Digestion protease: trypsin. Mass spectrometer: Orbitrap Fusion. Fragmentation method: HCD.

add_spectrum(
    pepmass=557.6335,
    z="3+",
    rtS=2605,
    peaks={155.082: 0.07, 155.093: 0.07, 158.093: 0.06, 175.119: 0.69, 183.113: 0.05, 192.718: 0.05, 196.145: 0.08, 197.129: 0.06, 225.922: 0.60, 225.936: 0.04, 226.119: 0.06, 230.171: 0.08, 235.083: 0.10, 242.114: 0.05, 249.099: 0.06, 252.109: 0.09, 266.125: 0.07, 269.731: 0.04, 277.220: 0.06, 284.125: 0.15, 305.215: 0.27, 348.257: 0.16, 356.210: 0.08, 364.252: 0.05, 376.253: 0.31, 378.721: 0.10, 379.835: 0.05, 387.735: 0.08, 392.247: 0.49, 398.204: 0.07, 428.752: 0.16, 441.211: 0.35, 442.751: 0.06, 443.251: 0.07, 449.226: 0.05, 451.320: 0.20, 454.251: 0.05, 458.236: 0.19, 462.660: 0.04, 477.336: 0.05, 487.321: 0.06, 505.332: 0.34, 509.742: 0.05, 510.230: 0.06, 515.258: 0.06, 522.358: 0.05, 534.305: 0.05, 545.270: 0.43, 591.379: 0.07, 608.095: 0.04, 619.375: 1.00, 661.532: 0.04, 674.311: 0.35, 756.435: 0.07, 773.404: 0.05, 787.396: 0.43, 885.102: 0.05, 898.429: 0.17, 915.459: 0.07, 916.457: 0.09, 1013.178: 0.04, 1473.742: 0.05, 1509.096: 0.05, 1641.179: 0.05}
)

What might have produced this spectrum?
[TMTpro]-SINHQIESPGER
Confidence: 99%

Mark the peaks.
internal PG: 155.082
y1-NH3: 158.093
y1: 175.119
internal SPG: 242.114
internal NH: 252.109
internal HQ: 266.125
internal PGE: 284.125
whole tag: 305.215
a1: 364.252
b4^2: 378.721
b1: 392.247
y4-NH3: 441.211
b5^2: 442.751
y8-H2O^2: 449.226
y4: 458.236
a2: 477.336
b2-H2O: 487.321
b2: 505.332
y5: 545.270
a3: 591.379
b3: 619.375
y6: 674.311
b4: 756.435
y7: 787.396
y8-NH3: 898.429
y8: 915.459

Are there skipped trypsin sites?
Zero.

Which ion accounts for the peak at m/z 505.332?
The peak at m/z 505.332 is assigned to b2, which represents the first 2 residues (SI), charge 1+.